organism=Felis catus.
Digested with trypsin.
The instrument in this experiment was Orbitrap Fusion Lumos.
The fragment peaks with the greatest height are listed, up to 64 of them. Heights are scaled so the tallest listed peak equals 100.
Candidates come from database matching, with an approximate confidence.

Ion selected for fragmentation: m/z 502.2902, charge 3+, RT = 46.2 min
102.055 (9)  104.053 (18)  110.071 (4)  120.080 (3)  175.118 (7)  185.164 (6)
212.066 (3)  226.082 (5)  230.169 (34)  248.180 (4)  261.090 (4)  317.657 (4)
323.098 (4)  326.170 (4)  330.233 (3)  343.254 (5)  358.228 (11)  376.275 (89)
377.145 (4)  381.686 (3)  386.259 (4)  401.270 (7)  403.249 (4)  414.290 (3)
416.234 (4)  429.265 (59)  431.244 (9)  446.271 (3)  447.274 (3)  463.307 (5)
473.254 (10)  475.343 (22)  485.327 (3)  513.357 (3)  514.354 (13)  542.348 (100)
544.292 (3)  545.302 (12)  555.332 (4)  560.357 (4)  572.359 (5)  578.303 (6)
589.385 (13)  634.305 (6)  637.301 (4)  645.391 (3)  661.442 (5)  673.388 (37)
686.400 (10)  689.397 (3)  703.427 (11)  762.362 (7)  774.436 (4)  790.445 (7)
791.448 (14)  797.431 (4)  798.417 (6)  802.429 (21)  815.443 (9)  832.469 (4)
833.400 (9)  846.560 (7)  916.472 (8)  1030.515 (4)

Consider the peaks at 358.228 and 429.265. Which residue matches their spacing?
The two peaks differ by 71.037; this matches alanine (A), residue mass 71.037.

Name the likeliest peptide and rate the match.
[TMT6plex]-GAAIMENNVK[TMT6plex] - high, 99%

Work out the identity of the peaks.
376.275: y1 +K[TMT6plex] | 475.343: y2 +V | 589.385: y3 +N | 703.427: y4 +N | 832.469: y5 +E | 358.228: b2 +[TMT6plex]-GA | 429.265: b3 +A | 542.348: b4 +I | 673.388: b5 +M | 802.429: b6 +E | 916.472: b7 +N | 1030.515: b8 +N | 572.359: y3-NH3 | 686.400: y4-NH3 | 815.443: y5-NH3 | 473.254: y6-H2O^2 | 330.233: a2 | 401.270: a3 | 514.354: a4 | 645.391: a5 | 774.436: a6 | 261.090: internal-ME | 102.055: imm E | 104.053: imm M | 230.169: tag ion

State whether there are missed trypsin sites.
Zero.

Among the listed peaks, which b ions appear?
b2, b3, b4, b5, b6, b7 and b8.

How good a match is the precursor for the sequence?
Using the theoretical m/z of 502.2901, one obtains an error of +0.2 ppm.